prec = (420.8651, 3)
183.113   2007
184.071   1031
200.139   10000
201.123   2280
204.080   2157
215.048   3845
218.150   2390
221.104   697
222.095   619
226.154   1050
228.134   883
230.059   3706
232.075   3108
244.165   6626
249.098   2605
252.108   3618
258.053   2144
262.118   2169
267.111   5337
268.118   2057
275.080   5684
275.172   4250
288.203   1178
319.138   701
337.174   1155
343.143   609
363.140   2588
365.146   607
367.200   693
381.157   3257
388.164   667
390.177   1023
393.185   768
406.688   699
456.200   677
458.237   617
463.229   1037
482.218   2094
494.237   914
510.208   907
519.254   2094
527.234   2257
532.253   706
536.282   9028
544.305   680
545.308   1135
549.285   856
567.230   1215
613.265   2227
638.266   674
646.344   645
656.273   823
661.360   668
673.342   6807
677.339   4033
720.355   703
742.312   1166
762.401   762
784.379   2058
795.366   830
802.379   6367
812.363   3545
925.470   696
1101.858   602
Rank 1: AC[Carbamidomethyl]NIEHNFGAK (99%)
Modified residues: carbamidomethylation on C2
Theoretical neutral mass: 1259.5717 Da
Precursor error: +1.4 ppm
Cleavages seen: 7 of 10
Precursor neutral mass: 1259.573 Da
Stretches of unproven order: A1-C2, N7-F8, A10-K11
Peak assignments:
m/z 200.139: y2-18
m/z 201.123: y2-17
m/z 204.080: a2
m/z 218.150: y2
m/z 232.075: b2
m/z 275.172: y3
m/z 319.138: int(NFG)
m/z 337.174: y6^2
m/z 388.164: int(C[Carbamidomethyl]NI)
m/z 390.177: int(NFGA)
m/z 393.185: y7-17^2
m/z 456.200: int(HNFG)
m/z 458.237: y8^2
m/z 494.237: int(NIEH)
m/z 519.254: y5-17
m/z 536.282: y5
m/z 673.342: y6
m/z 784.379: y7-18
m/z 802.379: y7

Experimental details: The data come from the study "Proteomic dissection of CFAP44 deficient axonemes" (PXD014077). This sample is of Leishmania mexicana MHOM/GT/2001/U1103 origin. The sample: strain: MHOM/GT/2001/U1103 Cas9 T7; material: flagellar skeletons (axonemes) of promastigotes; genotype: parental (Cas9 T7); extract: detergent- and salt-insoluble flagellar skeleton fraction. The sample was digested using trypsin. Which instrument and fragmentation? Q Exactive and HCD.